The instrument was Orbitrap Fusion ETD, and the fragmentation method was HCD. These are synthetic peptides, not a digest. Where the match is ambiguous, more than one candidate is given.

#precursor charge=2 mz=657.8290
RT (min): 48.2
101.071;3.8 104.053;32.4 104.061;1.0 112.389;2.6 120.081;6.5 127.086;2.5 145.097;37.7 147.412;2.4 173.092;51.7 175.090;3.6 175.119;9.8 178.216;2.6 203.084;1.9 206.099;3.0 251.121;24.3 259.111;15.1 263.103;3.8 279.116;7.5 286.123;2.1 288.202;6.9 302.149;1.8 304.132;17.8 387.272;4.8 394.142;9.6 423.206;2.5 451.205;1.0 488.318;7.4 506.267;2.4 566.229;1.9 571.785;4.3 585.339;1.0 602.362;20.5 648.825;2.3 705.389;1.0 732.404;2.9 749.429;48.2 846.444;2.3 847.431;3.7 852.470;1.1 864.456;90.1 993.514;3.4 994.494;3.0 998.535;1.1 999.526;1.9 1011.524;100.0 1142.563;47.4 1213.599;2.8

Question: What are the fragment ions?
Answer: 1011.524: y8, 864.456: y7, 173.092: b2, 749.429: y6, 1142.563: y9, 145.097: a2, 104.053: Imm-M, 251.121: int(MF-CO), 602.362: y5, 304.132: b3, 175.119: y1, 394.142: int(MFD), 279.116: int(MF), 488.318: y4, 288.202: y2, 120.081: Imm-F, 387.272: y3, 571.785: y9 2+, 263.103: int(FD), 847.431: y7-NH3, 175.090: int(AM-CO), 993.514: y8-H2O, 994.494: y8-NH3, 732.404: y6-NH3, 1213.599: y10, 423.206: a4, 506.267: y8 2+, 846.444: y7-H2O, 648.825: prec-H2O 2+, 286.123: b3-H2O, 203.084: int(AM), 566.229: b5, 451.205: b4, 585.339: y5-NH3

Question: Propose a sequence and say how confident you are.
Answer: TAMFDFNTVLR
Estimated probability: 99%

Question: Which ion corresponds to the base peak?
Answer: The peak at m/z 1011.524 is y8: the last 8 residues (FDFNTVLR), charge 1+.

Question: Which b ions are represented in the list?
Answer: b2, b3, b4 and b5.

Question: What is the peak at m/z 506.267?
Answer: What appears at m/z 506.267 is y8 2+, namely the last 8 residues (FDFNTVLR), charge 2+.